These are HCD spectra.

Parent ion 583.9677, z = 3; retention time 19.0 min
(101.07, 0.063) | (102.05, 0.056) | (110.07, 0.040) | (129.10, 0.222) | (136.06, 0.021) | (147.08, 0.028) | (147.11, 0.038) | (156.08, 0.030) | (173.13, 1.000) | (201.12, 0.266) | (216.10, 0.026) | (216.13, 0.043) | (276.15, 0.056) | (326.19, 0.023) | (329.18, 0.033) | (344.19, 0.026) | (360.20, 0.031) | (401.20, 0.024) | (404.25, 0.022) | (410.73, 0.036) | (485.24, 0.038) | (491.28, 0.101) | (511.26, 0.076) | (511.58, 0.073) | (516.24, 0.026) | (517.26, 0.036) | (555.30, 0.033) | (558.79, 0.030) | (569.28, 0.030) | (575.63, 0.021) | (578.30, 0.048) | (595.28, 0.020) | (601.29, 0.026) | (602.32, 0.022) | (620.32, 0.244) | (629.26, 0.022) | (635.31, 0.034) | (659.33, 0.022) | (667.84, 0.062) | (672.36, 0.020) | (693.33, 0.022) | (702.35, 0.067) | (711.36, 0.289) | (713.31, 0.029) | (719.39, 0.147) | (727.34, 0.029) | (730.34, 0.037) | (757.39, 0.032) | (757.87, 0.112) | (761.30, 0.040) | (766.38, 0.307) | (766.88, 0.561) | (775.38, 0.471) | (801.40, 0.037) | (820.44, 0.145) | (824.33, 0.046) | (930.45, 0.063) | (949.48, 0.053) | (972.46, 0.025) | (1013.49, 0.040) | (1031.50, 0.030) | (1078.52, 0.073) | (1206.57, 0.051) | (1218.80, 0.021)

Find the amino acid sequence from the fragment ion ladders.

Given a precursor m/z of 583.9677 and a charge of 3+, the neutral mass equals 1748.881 Da.

Here is the y series, read from the C-terminus and starting from water plus a proton (19.018):
y1 147.11: +128.09 = K
y2 276.15: +129.04 = E
y3 404.25: +128.10 = K
y4 491.28: +87.03 = S
y5 620.32: +129.04 = E
y6 719.39: +99.07 = V
y7 820.44: +101.05 = T
y8 949.48: +129.04 = E
y9 1078.52: +129.04 = E
y10 1206.57: +128.05 = Q
End of the y ladder to MH+: 543.32 = a gap, left open

Reading from the N-terminal end, the b series starts at a proton (1.007):
b2 201.12: +200.11 = maybe L/I + S, or T + V; order not shown
b3 329.18: +128.06 = Q
b ion 672.36: +343.18 = a gap, left open
b ion 801.40: +129.04 = E
b ion 930.45: +129.05 = E
b ion 1031.50: +101.05 = T

Between the cleavages of b 329.18 and y 1206.57, by the precursor mass: 215.15 = maybe K + S; order not shown

Partial sequence: {200.11}Q{215.15}QEETVESKEK.

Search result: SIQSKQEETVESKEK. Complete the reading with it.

SI weighs 200.116, for the gap of 200.11.
SK weighs 215.127, for the gap of 215.15.
Calculated mass 1748.879 Da; observed 1748.881 Da.

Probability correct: 99%
Annotated peaks:
m/z 147.11: y1+
m/z 276.15: y2+
m/z 404.25: y3+
m/z 491.28: y4+
m/z 620.32: y5+
m/z 719.39: y6+
m/z 360.20: y6++
m/z 820.44: y7+
m/z 410.73: y7++
m/z 949.48: y8+
m/z 1078.52: y9+
m/z 1206.57: y10+
m/z 667.84: y11++
m/z 711.36: y12++
m/z 775.38: y13++
m/z 517.26: y13+++
m/z 201.12: b2+
m/z 329.18: b3+
m/z 672.36: b6+
m/z 801.40: b7+
m/z 401.20: b7++
m/z 930.45: b8+
m/z 1031.50: b9+
m/z 129.10: y1-H2O+
m/z 595.28: y10-NH3++
m/z 659.33: y11-NH3++
m/z 702.35: y12-H2O++
m/z 766.38: y13-H2O++
m/z 766.88: y13-NH3++
m/z 1013.49: b9-H2O+
m/z 173.13: a2+
m/z 216.10: int(QS)
m/z 216.13: int(SK)
m/z 344.19: int(QSK)
m/z 101.07: Imm-Q
m/z 102.05: Imm-E